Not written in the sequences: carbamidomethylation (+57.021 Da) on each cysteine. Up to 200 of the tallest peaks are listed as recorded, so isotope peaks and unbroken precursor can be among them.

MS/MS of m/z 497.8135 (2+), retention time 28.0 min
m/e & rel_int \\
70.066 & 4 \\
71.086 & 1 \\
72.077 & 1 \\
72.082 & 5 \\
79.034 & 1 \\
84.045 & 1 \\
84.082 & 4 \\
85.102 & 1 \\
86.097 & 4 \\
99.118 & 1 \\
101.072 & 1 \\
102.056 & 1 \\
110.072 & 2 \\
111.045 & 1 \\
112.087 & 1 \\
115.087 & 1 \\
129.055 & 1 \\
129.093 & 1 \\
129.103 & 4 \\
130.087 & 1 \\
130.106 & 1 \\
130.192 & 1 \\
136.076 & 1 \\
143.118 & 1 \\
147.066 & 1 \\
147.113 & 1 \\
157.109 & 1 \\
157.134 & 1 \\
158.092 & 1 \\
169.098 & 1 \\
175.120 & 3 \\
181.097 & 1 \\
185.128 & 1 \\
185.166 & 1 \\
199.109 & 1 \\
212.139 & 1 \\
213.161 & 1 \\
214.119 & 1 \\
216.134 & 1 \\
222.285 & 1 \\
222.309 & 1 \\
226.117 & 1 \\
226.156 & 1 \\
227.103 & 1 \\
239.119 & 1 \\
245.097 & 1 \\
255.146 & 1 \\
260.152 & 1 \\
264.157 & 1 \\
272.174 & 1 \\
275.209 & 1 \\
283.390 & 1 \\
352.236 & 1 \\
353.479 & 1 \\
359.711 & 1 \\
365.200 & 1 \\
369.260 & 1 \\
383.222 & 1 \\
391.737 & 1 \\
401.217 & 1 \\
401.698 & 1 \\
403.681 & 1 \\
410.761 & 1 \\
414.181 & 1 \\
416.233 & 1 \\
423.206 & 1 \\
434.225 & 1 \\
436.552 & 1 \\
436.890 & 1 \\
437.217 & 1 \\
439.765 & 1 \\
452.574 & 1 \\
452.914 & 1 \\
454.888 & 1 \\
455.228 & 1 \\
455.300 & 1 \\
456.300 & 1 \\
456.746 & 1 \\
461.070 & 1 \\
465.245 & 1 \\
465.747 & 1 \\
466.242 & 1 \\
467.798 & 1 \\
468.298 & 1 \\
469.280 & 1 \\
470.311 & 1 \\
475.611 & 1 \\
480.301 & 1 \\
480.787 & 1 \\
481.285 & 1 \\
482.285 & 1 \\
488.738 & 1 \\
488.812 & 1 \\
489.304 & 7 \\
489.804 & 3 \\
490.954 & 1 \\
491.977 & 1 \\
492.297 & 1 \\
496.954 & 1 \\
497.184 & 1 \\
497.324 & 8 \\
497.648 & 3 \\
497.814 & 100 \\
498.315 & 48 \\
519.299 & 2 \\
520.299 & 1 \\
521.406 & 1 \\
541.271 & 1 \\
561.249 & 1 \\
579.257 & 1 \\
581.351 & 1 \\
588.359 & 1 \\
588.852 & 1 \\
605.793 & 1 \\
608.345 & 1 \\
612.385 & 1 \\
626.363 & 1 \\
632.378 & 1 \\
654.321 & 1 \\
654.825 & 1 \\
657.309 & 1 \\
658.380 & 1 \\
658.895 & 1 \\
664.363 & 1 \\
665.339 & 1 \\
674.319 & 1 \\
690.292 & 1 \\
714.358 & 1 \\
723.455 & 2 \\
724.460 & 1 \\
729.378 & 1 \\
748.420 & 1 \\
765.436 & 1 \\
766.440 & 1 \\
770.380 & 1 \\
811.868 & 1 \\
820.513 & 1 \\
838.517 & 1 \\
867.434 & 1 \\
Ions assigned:
mz,ion
175.120,y1
272.174,y2
626.363,y5
391.737,y6²⁺
213.161,b2
369.260,b3
723.455,b6
820.513,b7
410.761,b7²⁺
157.109,y1-H2O
158.092,y1-NH3
255.146,y2-NH3
608.345,y5-H2O
765.436,y6-NH3
383.222,y6-NH3²⁺
439.765,y7-NH3²⁺
352.236,b3-NH3
480.301,b4-H2O
185.166,a2
488.812,prec-H2O²⁺
489.304,prec-NH3²⁺
497.814,prec²⁺
199.109,int. EP-CO
226.156,int. PK
227.103,int. EP
70.066,imm(P)
72.082,imm(V)
84.045,imm(E-H2O)
84.082,imm(K-NH3)
86.097,imm(L/I)
102.056,imm(E)
112.087,imm(R-NH3)
489.804,prec-NH3²⁺ 13C
498.315,prec²⁺ 13C
724.460,b6 13C
766.440,y6-NH3 13C
Interpretation: VIREPKPR
Certainty: likely

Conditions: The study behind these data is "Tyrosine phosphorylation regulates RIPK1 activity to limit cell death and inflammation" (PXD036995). Taxon: Homo sapiens. Sample details: strain: HEK293T; material: cells; genotype: overexpression of Flag-tagged human RIPK1; treatment: anti-Flag pull-down of Flag-RIPK1; extract: anti-Flag immunoprecipitate, in-gel tryptic digest. The proteins were cleaved with trypsin. For these measurements the instrument was Orbitrap Fusion and fragmentation was done by HCD.